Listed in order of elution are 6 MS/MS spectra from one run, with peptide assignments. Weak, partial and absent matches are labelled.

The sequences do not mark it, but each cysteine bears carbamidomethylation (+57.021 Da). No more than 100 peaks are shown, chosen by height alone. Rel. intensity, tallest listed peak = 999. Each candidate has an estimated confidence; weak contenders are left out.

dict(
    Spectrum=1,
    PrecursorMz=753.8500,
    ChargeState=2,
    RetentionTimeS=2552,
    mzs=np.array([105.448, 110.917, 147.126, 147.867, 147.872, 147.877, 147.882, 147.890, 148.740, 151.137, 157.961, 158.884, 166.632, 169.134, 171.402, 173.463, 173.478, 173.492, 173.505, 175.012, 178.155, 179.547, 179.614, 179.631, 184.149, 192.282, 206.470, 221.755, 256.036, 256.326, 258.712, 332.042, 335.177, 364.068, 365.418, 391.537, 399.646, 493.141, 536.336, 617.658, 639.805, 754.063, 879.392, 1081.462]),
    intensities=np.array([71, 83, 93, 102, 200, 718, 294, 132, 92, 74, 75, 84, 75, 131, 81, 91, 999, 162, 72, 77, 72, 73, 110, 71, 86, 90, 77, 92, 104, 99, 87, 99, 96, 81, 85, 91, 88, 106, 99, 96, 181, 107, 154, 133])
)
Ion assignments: 335.177 is y3 +MGK; 879.392 is y9; 1081.462 is y11 +AM
Putative peptide: SAAPVAMEAASADMGK
ID confidence: 60%

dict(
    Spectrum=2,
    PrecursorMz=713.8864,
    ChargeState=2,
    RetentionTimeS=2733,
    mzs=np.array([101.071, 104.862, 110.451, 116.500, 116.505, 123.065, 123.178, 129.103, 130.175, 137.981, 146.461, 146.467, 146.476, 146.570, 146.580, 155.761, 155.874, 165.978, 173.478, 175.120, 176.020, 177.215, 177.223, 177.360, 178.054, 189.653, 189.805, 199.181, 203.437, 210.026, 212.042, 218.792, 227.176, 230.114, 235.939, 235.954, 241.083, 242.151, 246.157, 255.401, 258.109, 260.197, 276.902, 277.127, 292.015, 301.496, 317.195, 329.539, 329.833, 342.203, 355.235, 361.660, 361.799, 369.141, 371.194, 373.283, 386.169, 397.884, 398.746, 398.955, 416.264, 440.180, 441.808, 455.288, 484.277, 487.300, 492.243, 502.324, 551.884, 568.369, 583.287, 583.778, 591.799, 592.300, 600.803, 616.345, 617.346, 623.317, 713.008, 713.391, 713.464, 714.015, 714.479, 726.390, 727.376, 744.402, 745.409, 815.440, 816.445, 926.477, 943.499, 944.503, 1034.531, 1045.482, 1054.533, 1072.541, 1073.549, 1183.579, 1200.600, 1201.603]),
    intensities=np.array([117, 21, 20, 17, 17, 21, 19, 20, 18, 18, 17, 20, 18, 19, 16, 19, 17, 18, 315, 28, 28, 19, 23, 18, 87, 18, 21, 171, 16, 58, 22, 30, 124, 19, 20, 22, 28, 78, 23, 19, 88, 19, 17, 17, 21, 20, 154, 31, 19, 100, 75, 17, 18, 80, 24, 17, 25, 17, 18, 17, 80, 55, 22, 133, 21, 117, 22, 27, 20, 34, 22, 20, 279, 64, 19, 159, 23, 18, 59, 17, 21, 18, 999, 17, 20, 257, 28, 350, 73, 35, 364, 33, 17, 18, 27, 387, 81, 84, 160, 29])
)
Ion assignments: 175.120 is y1 +R; 246.157 is y2 +A; 317.195 is y3 +A; 416.264 is y4 +V; 487.300 is y5 +A; 616.345 is y6 +E; 744.402 is y7 +Q; 815.440 is y8 +A; 943.499 is y9 +Q; 1072.541 is y10 +E; 1200.600 is y11 +Q; 600.803 is y11++; 227.176 is b2 +LL; 355.235 is b3 +Q; 484.277 is b4 +E; 726.390 is y7-H2O; 727.376 is y7-NH3; 926.477 is y9-NH3; 1054.533 is y10-H2O; 1183.579 is y11-NH3; 591.799 is y11-H2O++; 199.181 is a2; 230.114 is QE-CO internal; 242.151 is LQ internal; 258.109 is QE internal; 371.194 is LQE internal; 386.169 is QEQ internal; 101.071 is Imm-Q; 592.300 is y11-H2O++ isotope; 617.346 is y6 isotope; 745.409 is y7 isotope; 816.445 is y8 isotope; 944.503 is y9 isotope; 1073.549 is y10 isotope; 1201.603 is y11 isotope
Putative peptide: LLQEQAQEAVAAR
ID confidence: 99%
Formula: C60H103N19O21
Species: Nitratidesulfovibrio vulgaris

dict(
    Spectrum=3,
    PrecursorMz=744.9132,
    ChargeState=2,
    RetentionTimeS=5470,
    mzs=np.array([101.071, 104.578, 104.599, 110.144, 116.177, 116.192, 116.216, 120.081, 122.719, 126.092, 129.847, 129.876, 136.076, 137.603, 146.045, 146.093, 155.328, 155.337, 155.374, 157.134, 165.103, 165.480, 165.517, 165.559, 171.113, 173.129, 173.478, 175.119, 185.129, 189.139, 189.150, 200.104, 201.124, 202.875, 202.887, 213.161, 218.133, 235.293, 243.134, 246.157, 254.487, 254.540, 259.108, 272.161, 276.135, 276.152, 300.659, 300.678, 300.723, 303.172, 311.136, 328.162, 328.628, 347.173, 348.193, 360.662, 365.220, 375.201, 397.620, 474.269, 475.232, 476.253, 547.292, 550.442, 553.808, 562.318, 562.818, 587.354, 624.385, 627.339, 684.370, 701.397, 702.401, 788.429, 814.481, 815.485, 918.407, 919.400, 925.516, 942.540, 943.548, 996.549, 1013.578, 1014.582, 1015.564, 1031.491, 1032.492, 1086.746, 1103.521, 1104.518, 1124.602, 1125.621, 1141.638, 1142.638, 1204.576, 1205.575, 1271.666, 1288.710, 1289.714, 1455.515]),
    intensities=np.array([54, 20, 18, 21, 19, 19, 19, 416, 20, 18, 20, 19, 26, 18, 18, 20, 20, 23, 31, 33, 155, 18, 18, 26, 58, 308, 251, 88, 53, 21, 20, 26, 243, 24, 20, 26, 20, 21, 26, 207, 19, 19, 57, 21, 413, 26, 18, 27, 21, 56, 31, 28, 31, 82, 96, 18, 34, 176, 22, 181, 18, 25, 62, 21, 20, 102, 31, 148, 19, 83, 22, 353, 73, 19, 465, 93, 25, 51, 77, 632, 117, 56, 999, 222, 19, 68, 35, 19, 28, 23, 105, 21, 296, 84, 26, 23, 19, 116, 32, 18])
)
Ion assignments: 175.119 is y1 +R; 246.157 is y2 +A; 375.201 is y3 +E; 474.269 is y4 +V; 587.354 is y5 +L; 701.397 is y6 +N; 814.481 is y7 +L; 942.540 is y8 +Q; 1013.578 is y9 +A; 1141.638 is y10 +Q; 1288.710 is y11 +F; 201.124 is b2 +SL; 348.193 is b3 +F; 476.253 is b4 +Q; 547.292 is b5 +A; 788.429 is b7 +QL; 1015.564 is b9 +NL; 684.370 is y6-NH3; 925.516 is y8-NH3; 996.549 is y9-NH3; 1124.602 is y10-NH3; 562.318 is y10-H2O++; 173.129 is a2; 200.104 is QA internal; 213.161 is LV internal; 276.135 is FQ internal; 328.162 is QAQ internal; 347.173 is FQA internal; 475.232 is FQAQ internal; 101.071 is Imm-Q; 120.081 is Imm-F; 562.818 is y10-H2O++ isotope; 702.401 is y6 isotope; 815.485 is y7 isotope; 943.548 is y8 isotope; 1014.582 is y9 isotope; 1142.638 is y10 isotope; 1289.714 is y11 isotope
Putative peptide: SLFQAQLNLVEAR
ID confidence: 99%
Formula: C66H109N19O20
Species: Nitratidesulfovibrio vulgaris

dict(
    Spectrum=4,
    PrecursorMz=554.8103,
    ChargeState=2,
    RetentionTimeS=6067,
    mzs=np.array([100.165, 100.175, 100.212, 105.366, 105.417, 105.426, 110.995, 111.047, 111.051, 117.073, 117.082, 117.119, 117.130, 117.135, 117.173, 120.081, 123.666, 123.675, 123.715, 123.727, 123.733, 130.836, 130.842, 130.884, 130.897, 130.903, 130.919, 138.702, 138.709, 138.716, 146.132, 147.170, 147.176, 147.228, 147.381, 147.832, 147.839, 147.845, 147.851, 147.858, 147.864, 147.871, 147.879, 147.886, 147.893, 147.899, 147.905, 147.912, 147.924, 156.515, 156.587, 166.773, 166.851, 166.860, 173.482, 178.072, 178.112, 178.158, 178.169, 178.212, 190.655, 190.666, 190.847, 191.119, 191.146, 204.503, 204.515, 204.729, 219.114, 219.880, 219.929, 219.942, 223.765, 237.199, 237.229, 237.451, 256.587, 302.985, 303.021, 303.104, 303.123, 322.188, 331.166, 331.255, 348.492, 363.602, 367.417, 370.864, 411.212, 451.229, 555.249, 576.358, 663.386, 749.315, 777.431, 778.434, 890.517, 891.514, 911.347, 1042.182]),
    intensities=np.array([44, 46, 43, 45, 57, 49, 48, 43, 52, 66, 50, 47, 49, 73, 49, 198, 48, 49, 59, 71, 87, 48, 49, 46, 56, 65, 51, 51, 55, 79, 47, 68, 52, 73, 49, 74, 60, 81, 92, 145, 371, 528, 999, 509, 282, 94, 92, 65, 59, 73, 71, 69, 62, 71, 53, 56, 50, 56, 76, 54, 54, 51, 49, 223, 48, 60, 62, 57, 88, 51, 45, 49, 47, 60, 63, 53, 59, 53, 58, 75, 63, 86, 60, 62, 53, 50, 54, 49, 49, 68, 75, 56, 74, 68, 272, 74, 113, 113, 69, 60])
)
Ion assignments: 322.188 is y2 +FR; 451.229 is y3 +E; 663.386 is y5 +LV; 777.431 is y6 +N; 890.517 is y7 +L; 219.114 is b2 +AF; 191.119 is a2; 120.081 is Imm-F; 778.434 is y6 isotope; 891.514 is y7 isotope
Putative peptide: AFLNLVEFR
ID confidence: 90%
Formula: C53H81N13O13
Species: Nitratidesulfovibrio vulgaris

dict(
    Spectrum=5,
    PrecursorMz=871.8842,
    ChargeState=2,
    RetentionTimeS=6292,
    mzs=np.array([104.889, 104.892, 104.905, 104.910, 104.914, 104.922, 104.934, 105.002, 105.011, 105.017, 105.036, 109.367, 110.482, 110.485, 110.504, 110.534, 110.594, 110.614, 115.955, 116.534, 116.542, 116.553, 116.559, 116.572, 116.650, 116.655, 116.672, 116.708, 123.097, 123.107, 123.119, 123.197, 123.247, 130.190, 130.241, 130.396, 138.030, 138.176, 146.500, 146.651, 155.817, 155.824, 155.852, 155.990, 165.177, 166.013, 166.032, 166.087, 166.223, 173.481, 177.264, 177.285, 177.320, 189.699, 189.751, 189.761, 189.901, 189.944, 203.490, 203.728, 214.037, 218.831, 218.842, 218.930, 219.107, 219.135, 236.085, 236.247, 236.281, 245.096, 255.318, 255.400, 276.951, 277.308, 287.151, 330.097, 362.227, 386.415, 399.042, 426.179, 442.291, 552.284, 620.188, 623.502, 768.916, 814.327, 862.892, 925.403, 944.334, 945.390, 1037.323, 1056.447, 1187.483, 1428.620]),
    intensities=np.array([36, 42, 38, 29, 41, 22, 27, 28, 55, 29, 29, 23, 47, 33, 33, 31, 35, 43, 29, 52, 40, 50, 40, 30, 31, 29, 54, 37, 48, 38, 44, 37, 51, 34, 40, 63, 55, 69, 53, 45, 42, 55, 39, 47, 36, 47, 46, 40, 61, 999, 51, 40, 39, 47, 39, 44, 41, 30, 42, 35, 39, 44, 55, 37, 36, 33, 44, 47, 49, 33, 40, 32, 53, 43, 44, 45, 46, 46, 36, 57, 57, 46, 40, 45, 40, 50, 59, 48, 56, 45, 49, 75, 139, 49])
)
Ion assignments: 925.403 is y9; 1056.447 is y10 +M; 1187.483 is y11 +M; 1428.620 is y14 +AGL; 426.179 is b4-NH3; 287.151 is a2; 862.892 is precursor-H2O++
Putative peptide: QWAGLMMGDEAYAGSR
ID confidence: 90%
Formula: C74H111N21O24S2
Species: Nitratidesulfovibrio vulgaris

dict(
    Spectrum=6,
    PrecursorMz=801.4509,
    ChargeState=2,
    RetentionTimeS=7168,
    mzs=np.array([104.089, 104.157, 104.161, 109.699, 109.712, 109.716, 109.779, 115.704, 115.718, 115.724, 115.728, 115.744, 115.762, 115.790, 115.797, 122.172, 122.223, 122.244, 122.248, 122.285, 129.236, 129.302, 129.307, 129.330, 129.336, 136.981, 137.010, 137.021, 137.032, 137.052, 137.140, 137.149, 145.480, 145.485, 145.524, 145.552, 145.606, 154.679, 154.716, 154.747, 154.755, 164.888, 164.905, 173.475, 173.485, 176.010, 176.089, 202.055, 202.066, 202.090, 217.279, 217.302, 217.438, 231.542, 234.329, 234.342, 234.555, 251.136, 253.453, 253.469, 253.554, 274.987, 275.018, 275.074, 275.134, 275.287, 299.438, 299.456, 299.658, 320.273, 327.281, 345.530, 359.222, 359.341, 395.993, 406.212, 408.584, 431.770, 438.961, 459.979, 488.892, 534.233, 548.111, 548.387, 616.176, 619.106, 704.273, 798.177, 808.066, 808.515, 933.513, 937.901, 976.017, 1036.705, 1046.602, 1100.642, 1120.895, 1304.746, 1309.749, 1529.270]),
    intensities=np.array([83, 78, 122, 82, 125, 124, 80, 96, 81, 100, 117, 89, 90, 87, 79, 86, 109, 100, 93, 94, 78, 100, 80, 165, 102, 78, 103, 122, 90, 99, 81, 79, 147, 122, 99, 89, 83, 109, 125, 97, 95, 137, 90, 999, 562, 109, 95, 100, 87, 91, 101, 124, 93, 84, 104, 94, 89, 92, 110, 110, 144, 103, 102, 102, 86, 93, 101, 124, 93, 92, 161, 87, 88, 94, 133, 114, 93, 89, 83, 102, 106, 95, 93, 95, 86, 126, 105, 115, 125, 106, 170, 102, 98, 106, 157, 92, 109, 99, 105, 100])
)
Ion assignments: 406.212 is y3 +MQK; 933.513 is y8; 1046.602 is y9 +I
Putative peptide: AGAVGTVISLVDIMQK
ID confidence: 60%

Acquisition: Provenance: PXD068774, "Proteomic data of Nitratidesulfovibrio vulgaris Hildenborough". Sample origin: Nitratidesulfovibrio vulgaris str. Hildenborough. The sample: strain: Hildenborough DSM 644; material: whole cell pellet; treatment: no sulfamethoxazole; dose: 0 µM; medium: hydrogen, acetate, sulfate; time: day 31, late stationary phase; extract: tryptic digest of crude extract. The digest was prepared with trypsin. MS2 spectra: HCD, acquired on Orbitrap Fusion.